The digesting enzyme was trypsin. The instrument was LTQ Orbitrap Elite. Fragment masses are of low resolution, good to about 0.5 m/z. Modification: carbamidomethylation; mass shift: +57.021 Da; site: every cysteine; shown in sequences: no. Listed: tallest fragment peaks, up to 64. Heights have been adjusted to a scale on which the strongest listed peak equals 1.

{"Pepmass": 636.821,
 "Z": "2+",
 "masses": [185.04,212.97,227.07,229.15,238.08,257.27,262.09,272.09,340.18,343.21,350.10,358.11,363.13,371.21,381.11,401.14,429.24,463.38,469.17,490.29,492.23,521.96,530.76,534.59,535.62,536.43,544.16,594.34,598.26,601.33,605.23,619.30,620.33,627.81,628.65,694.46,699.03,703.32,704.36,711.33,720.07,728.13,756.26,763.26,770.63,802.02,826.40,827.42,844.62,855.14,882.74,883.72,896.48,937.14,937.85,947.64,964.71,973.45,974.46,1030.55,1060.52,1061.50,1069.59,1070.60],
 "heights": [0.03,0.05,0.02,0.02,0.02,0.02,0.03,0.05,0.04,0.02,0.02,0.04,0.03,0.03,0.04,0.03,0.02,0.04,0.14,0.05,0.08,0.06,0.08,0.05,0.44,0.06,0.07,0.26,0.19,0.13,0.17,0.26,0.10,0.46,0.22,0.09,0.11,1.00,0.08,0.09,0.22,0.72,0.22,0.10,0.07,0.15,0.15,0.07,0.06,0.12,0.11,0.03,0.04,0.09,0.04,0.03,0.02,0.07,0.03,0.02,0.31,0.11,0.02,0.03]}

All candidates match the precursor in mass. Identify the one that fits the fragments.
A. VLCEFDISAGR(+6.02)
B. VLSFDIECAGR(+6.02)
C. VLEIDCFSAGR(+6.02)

Answer: B, VLSFDIECAGR(+6.02). The b and y ions that match come to 5 for A, 10 for B and 7 for C.

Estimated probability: 0.99
Ion assignments: 627.81 [prec-H2O 2+], 1060.52 [y9], 598.26 [y5], 826.40 [y7], 469.17 [y4], 1061.50 [y9 13C], 711.33 [y6], 530.76 [y9 2+], 973.45 [y8], 827.42 [y7 13C], 272.09 [a3], 974.46 [y8 13C], 429.24 [b4-H2O], 238.08 [y2]